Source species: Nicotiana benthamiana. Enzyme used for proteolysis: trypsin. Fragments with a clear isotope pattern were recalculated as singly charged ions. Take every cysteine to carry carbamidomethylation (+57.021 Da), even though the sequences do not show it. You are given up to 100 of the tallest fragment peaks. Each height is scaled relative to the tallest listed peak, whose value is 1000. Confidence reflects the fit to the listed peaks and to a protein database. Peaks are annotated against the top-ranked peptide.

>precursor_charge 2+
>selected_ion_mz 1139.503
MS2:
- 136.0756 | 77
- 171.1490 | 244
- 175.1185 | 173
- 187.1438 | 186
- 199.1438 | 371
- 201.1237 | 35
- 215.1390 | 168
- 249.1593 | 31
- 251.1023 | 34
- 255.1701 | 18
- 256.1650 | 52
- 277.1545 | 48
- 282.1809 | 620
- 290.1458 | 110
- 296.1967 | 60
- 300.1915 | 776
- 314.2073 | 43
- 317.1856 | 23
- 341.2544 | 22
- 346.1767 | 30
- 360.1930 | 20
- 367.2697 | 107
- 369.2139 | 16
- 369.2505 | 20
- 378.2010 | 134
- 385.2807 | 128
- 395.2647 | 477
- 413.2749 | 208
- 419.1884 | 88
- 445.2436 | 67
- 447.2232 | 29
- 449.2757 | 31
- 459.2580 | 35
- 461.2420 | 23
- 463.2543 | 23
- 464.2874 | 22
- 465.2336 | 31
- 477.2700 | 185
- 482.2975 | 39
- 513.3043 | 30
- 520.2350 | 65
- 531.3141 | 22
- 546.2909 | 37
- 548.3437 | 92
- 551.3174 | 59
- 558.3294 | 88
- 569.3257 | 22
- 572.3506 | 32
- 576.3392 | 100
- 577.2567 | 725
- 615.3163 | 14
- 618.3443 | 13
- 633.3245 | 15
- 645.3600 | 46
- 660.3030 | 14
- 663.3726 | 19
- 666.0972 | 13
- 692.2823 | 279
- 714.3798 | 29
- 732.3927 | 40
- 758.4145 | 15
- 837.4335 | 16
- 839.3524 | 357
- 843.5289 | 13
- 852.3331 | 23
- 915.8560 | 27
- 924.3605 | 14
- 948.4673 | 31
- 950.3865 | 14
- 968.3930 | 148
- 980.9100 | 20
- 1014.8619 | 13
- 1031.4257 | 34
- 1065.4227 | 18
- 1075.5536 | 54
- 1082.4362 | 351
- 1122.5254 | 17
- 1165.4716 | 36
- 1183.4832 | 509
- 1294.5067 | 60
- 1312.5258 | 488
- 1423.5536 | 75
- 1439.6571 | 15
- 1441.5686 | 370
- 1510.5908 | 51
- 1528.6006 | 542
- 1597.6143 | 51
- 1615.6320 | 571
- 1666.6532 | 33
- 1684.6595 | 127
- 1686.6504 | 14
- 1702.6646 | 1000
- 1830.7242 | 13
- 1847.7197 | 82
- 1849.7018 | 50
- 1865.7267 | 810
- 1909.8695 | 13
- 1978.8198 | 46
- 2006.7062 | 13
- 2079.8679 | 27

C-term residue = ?
R, that is, arginine.

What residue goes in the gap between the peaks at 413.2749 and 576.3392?
The interval measures 163.0643 and matches tyrosine (Y), residue mass 163.0633.

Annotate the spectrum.
136.0756 is immonium Y, 171.1490 is a2, 175.1185 is y1, 187.1438 is TI-CO internal, 199.1438 is b2, 201.1237 is VT internal, 215.1390 is TI internal, 249.1593 is IY-CO internal, 251.1023 is YS internal, 277.1545 is IY internal, 282.1809 is b3-H2O, 290.1458 is y2, 296.1967 is VTI-H2O internal, 300.1915 is b3, 314.2073 is VTI internal, 360.1930 is TIY-H2O internal, 378.2010 is TIY internal, 385.2807 is a4, 395.2647 is b4-H2O, 413.2749 is b4, 419.1884 is y3, 465.2336 is TIYS internal, 477.2700 is VTIY internal, 520.2350 is y4, 548.3437 is a5, 558.3294 is b5-H2O, 576.3392 is b5, 577.2567 is y5, 645.3600 is b6-H2O, 663.3726 is b6, 692.2823 is y6, 732.3927 is b7-H2O, 837.4335 is b8, 839.3524 is y7, 924.3605 is y16-H2O^2, 948.4673 is b9-H2O, 950.3865 is y8-H2O, 968.3930 is y8, 980.9100 is y17-H2O^2, 1031.4257 is y18-H2O^2, 1082.4362 is y9, 1165.4716 is y10-H2O, 1183.4832 is y10, 1294.5067 is y11-H2O, 1312.5258 is y11, 1423.5536 is y12-H2O, 1439.6571 is b13, 1441.5686 is y12, 1510.5908 is y13-H2O, 1528.6006 is y13, 1597.6143 is y14-H2O, 1615.6320 is y14, 1684.6595 is y15-H2O, 1702.6646 is y15, 1847.7197 is y16-H2O, 1865.7267 is y16, 1978.8198 is y17, 2079.8679 is y18

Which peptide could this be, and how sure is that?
{"VVTIYSSSEETNEFDGTEDR": "near certain, 99%"}

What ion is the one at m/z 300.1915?
Ion b3 is the peak at m/z 300.1915: the first 3 residues (VVT), charge 1+.

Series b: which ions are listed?
b2, b3, b4, b5, b6, b8 and b13.